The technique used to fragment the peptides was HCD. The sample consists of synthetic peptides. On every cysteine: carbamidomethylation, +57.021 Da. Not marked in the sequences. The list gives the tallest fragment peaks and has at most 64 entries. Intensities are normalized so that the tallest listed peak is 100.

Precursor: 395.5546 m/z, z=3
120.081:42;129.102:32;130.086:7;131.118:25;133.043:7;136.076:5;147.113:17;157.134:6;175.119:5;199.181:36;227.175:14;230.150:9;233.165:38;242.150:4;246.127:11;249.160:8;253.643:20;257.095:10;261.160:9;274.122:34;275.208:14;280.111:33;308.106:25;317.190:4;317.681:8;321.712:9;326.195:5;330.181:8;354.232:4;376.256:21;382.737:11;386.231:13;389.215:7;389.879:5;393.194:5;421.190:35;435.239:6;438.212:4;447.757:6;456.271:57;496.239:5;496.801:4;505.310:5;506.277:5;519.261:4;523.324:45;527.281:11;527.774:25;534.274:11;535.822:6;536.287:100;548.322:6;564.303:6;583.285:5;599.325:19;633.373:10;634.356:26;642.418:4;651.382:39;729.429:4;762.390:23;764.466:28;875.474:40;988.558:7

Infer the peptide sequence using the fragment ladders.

Precursor at m/z 395.5546 and 3+, hence neutral mass 1183.642 Da.

The y series goes from the C-terminus, and its starting value is water plus a proton (19.018):
y1 147.113: +128.095 = K
y2 275.208: +128.095 = K
y3 376.256: +101.048 = T
y4 523.324: +147.068 = F
y5 651.382: +128.058 = Q
y6 764.466: +113.084 = L/I
From: last y ion; to: whole peptide (MH+); difference: 420.18 = a stretch that the mass alone does not identify

The b series goes from the N-terminus, and its starting value is a proton (1.007):
b2 274.122: +273.115 = a gap that could be C(+57.02) + L/I, or S + W
b3 421.190: +147.068 = F
b4 534.274: +113.084 = L/I

Result: [273.115 Da]FLQFTKK, incomplete where a mass is shown. Any L could be I.

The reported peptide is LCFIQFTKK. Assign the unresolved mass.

273.115 Da is LC[Carbamidomethyl], whose residues add up to 273.115.
Whole peptide: calculated 1183.642 Da, measured 1183.642.

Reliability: almost certain
Ions assigned: 120.081: imm. F | 129.102: y1-H2O | 130.086: y1-NH3 | 133.043: imm. C(cam) | 147.113: y1 | 230.150: TK internal | 233.165: FI-CO internal | 242.150: IQ internal | 246.127: a2 | 261.160: FI internal | 274.122: b2 | 275.208: y2 | 280.111: CF-CO internal | 308.106: CF internal | 317.190: y5-H2O^2 | 317.681: y5-NH3^2 | 326.195: y5^2 | 376.256: y3 | 382.737: y6^2 | 389.215: FIQ internal | 389.879: p-NH3^3 | 393.194: a3 | 421.190: b3 | 447.757: y7-NH3^2 | 456.271: y7^2 | 505.310: y4-H2O | 506.277: a4 | 523.324: y4 | 527.281: y8-H2O^2 | 527.774: y8-NH3^2 | 534.274: b4 | 536.287: y8^2 | 633.373: y5-H2O | 634.356: y5-NH3 | 651.382: y5 | 764.466: y6